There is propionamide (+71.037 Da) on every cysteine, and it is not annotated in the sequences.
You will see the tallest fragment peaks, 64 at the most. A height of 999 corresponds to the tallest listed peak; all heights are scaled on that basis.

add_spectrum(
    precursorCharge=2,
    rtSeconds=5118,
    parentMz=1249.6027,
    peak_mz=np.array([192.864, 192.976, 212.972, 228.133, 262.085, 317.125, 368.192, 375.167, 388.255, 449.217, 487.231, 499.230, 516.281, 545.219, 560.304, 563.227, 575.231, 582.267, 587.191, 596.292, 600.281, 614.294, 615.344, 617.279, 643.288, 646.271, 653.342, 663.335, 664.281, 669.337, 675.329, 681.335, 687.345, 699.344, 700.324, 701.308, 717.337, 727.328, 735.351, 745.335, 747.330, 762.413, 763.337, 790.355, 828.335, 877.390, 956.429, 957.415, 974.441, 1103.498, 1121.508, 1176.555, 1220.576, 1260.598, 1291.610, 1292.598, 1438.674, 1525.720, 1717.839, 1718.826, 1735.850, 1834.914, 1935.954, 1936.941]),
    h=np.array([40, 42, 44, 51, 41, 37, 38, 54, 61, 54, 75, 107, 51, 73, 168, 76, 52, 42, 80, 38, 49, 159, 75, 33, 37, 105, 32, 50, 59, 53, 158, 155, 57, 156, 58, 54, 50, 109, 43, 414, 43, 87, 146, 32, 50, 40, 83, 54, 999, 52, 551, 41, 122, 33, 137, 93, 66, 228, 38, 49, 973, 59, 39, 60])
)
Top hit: GLGM(ox)GMTVPISFAVFPSDDGDLQK (85%); GLGMGM(ox)TVPISFAVFPSDDGDLQK (10%)
Too few site-determining ions to place the modification firmly.
Modified residues: oxidation on M4
Elemental formula: C110H172N26O36S2
Calculated monoisotopic mass: 2497.1869 Da
Precursor mass error: +1.6 ppm
Bond coverage: 16 of 23
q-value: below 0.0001
Observed mass: 2497.191 Da
Ion assignments, assuming the first: 388.255 -> y3 +LQK, 560.304 -> y5 +GD, 675.329 -> y6 +D, 790.355 -> y7 +D, 877.390 -> y8 +S, 974.441 -> y9 +P, 1121.508 -> y10 +F, 1220.576 -> y11 +V, 1291.610 -> y12 +A, 1438.674 -> y13 +F, 1525.720 -> y14 +S, 1735.850 -> y16 +PI, 1834.914 -> y17 +V, 1935.954 -> y18 +T, 228.133 -> b3 +GLG, 375.167 -> b4 +M(ox), 563.227 -> b6 +GM, 664.281 -> b7 +T, 763.337 -> b8 +V, 956.429 -> y9-18, 957.415 -> y9-17, 1103.498 -> y10-18, 1717.839 -> y16-18, 1718.826 -> y16-17, 368.192 -> b5-64, 499.230 -> b6-64, 545.219 -> b6-18, 600.281 -> b7-64, 646.271 -> b7-18, 699.344 -> b8-64, 745.335 -> b8-18, 1260.598 -> b13-18, 735.351 -> a8, 262.085 -> int. GM(ox)G, 516.281 -> int. PISFA, 587.191 -> int. PSDDGD, 615.344 -> int. PISFAV, 1936.941 -> y18 13C

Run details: Source species: Bos taurus. Recorded for this sample: strain: German Holstein; material: kidney cortex and medulla; medium: total mixed ration, 15% crude protein. The peptides result from digestion with trypsin. Tandem mass spectra were obtained on Q Exactive HF.